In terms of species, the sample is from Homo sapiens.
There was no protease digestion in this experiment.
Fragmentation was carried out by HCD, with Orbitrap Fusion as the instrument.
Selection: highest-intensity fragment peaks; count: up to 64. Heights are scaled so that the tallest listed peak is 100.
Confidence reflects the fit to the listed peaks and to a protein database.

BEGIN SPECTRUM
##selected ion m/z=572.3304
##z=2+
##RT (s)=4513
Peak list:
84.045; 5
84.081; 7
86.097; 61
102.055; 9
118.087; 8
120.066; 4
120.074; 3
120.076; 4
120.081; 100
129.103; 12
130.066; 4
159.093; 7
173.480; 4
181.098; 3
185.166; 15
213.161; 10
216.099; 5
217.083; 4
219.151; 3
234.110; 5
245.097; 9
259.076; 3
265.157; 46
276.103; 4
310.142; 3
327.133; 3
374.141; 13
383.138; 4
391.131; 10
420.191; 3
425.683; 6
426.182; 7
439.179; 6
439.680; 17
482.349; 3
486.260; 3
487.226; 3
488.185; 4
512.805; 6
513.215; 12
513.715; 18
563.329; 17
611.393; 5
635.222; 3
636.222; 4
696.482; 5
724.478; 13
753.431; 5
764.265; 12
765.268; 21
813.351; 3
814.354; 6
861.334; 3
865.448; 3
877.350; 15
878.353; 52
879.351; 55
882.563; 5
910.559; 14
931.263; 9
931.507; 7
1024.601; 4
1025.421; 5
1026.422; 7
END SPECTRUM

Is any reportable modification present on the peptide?
None to report.

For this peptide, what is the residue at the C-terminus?
Threonine, symbol T.

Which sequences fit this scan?
1) VLIRELWNT	0.99

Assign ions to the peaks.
[(86.097, "imm. L/I"), (563.329, "precursor-H2O(2+)"), (185.166, "a2"), (910.559, "b7"), (724.478, "b6"), (213.161, "b2"), (102.055, "y1-H2O"), (159.093, "imm. W"), (931.507, "y7"), (512.805, "b8(2+)"), (882.563, "a7"), (84.045, "imm. E-H2O"), (696.482, "a6"), (611.393, "b5"), (216.099, "y2-H2O"), (234.110, "y2"), (1024.601, "b8"), (217.083, "y2-NH3"), (120.066, "y1"), (420.191, "y3"), (482.349, "b4")]

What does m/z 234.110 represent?
What appears at m/z 234.110 is y2, namely the last 2 residues (NT), charge 1+.

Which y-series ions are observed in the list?
y1, y2, y3 and y7.

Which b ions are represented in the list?
b2, b4, b5, b6, b7 and b8.